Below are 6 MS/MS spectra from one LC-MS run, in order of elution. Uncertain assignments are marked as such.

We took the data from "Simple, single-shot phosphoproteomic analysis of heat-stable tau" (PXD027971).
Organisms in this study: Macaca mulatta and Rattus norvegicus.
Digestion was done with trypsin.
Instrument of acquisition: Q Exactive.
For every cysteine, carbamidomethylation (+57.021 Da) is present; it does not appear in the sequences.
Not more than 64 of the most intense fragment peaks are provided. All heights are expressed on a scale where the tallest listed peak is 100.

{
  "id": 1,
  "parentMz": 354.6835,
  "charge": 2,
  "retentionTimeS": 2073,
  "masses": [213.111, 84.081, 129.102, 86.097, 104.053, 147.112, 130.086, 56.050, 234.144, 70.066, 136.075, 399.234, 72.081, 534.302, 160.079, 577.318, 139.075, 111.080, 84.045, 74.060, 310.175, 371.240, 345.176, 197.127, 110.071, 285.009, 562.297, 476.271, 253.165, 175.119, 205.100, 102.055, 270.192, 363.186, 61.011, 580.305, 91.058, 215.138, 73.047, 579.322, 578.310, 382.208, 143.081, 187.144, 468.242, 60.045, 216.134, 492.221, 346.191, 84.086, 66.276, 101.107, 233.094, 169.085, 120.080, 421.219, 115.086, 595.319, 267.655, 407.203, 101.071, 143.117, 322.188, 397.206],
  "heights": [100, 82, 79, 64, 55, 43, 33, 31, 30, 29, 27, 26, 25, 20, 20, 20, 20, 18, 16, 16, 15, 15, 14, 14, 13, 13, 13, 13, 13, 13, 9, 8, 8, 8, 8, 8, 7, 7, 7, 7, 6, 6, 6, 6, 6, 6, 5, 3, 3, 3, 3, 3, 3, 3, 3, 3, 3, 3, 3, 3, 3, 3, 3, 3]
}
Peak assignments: no ion series assigned
Likeliest peptide: none found

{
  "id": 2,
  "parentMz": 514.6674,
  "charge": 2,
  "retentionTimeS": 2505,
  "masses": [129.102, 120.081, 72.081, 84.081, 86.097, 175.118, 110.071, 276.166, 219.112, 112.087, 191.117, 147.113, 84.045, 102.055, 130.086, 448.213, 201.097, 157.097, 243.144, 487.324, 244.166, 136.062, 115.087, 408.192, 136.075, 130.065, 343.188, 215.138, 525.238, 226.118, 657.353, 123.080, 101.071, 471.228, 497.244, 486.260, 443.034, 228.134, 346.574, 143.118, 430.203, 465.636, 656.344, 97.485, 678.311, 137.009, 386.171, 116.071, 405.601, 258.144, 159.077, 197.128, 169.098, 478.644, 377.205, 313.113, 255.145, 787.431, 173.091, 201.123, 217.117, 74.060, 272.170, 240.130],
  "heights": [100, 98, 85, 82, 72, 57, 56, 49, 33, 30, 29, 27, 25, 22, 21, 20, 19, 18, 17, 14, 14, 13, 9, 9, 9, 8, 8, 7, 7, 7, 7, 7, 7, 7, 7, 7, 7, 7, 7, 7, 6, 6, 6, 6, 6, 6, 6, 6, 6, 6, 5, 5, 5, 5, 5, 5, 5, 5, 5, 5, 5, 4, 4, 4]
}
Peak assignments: no ion series assigned
Likeliest peptide: unknown

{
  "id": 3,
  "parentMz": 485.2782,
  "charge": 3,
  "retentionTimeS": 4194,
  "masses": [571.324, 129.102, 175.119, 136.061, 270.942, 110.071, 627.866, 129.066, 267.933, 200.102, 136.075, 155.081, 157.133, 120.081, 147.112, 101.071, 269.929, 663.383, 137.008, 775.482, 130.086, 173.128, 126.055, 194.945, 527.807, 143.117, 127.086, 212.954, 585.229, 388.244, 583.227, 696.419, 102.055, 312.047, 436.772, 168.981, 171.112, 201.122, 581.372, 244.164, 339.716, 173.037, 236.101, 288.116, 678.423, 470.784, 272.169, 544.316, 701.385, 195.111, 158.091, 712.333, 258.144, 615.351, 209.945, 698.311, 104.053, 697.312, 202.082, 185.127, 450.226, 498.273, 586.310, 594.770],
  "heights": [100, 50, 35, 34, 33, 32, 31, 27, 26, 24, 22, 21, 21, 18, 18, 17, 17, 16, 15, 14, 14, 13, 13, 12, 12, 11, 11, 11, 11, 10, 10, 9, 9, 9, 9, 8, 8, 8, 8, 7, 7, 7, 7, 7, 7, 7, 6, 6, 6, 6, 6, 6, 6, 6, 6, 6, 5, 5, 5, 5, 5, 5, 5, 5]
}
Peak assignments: y1 +R (175.119) | y8(2+) (470.784) | y9(2+) +N (527.807) | y10(2+) +S (571.324) | y11(2+) +I (627.866) | y12(2+) +A (663.383) | b2 +GA (129.066) | b3 +A (200.102) | y1-17 (158.091) | y4-17 (498.273) | y6-17 (696.419) | a2 (101.071)
Likeliest peptide: GAAISNNIVVRPSR (90%)
Theoretical neutral mass: 1452.8161 Da

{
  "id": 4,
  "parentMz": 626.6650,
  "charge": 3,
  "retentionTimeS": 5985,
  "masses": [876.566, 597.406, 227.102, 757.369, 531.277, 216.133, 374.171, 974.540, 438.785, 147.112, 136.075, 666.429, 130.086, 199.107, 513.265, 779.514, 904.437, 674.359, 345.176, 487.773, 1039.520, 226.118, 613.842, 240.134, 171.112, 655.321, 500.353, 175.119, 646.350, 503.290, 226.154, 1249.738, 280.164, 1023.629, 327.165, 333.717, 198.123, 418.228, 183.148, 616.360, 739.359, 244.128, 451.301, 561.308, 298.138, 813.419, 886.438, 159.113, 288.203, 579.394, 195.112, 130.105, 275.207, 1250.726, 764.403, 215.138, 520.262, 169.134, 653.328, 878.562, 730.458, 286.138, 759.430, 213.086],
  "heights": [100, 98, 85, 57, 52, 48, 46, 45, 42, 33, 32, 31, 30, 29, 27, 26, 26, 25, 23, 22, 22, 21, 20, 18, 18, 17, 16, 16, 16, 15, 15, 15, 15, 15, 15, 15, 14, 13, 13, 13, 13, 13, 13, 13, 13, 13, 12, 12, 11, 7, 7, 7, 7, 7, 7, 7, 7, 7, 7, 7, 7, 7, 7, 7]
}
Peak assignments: no ion series assigned
Likeliest peptide: no reliable match

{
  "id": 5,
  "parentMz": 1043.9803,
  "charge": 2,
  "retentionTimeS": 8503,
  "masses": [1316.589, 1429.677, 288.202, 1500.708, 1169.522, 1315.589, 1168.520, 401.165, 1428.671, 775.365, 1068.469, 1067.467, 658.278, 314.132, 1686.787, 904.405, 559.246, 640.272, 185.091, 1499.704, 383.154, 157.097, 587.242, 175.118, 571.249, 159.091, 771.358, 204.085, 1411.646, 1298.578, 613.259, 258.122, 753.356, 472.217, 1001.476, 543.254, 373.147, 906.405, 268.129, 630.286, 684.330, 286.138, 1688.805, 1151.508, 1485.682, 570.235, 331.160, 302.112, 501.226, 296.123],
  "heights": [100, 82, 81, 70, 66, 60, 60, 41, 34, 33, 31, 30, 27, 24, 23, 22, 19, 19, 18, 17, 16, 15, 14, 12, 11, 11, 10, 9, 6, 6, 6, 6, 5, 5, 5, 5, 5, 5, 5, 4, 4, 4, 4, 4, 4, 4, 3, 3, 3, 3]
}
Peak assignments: no ion series assigned
Likeliest peptide: no reliable match
Several fragments fit a peptide of similar m/z: SPTDWALFTYEGNSNDIR (2+, m/z 1043.48): y1 (175.118) | b2 (185.091) | b3 (286.138) | y2 (288.202) | b4 (401.165) | b5 (587.242) | y7 (775.365) | y10 (1168.520) | y11 (1315.589) | y12 (1428.671) | y13 (1499.704)

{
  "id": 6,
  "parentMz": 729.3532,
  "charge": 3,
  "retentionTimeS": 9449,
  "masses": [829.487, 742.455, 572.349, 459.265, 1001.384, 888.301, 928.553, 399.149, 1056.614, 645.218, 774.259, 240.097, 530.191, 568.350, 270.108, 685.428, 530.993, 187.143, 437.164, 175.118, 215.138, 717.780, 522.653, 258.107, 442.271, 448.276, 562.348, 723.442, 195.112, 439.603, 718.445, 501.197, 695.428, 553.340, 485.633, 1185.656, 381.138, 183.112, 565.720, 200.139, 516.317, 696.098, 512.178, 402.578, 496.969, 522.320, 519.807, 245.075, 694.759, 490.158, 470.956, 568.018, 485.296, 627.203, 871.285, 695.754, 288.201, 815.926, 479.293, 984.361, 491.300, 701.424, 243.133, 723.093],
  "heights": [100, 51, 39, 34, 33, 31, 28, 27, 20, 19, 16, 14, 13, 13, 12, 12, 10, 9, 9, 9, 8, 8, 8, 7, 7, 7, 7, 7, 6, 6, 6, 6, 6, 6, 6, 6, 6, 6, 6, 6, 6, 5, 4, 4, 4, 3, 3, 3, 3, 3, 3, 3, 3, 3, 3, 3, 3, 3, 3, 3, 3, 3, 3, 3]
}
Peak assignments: no ion series assigned
Likeliest peptide: unidentified